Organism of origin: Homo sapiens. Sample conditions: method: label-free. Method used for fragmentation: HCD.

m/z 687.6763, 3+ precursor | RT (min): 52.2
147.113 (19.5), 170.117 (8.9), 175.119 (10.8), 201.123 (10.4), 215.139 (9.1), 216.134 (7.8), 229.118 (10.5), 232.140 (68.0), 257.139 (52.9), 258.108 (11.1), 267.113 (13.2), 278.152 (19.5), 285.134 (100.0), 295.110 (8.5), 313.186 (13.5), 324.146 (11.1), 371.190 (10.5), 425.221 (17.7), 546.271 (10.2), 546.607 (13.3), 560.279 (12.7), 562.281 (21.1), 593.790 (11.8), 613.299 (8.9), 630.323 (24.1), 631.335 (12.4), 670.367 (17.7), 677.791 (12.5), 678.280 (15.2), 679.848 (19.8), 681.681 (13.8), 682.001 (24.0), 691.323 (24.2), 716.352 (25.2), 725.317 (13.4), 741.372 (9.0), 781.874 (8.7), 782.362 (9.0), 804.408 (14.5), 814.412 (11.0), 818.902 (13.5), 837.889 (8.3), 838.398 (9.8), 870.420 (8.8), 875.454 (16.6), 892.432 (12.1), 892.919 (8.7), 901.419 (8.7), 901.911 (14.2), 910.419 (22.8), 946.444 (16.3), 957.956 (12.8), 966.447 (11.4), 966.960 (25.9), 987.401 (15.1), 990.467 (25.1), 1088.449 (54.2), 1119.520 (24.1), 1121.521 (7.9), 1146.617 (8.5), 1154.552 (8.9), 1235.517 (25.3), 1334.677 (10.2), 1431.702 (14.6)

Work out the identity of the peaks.
147.113 = y1 +K, 278.152 = y2 +M, 425.221 = y3 +F, 562.281 = y4 +H, 691.323 = y5 +E, 804.408 = y6 +I, 875.454 = y7 +A, 990.467 = y8 +D, 1119.520 = y9 +E, 1431.702 = y12 +PSK, 716.352 = y12^2, 781.874 = y13^2 +M, 910.419 = y15^2 +EQ, 966.960 = y16^2 +L, 630.323 = b5, 814.412 = b7 +PS, 593.790 = b10^2 +KED, 818.902 = b14^2, 892.432 = b15^2 +F, 957.956 = b16^2 +M, 901.419 = y15-H2O^2, 901.911 = y15-NH3^2, 613.299 = b5-NH3, 741.372 = b13-H2O^2, 681.681 = prec-H2O^3, 682.001 = prec-NH3^3, 313.186 = internal PSK, 371.190 = internal LEQ

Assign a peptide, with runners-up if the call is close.
#1 KLEQMPSKEDAIEHFMK (99%)

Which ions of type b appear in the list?
b5, b7, b10, b14, b15 and b16.

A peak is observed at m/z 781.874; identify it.
The ion at m/z 781.874 is y13^2, corresponding to the last 13 residues (MPSKEDAIEHFMK), charge 2+.

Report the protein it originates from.
Poly [ADP-ribose] polymerase 1 (PARP1, P09874), residues 600 to 616.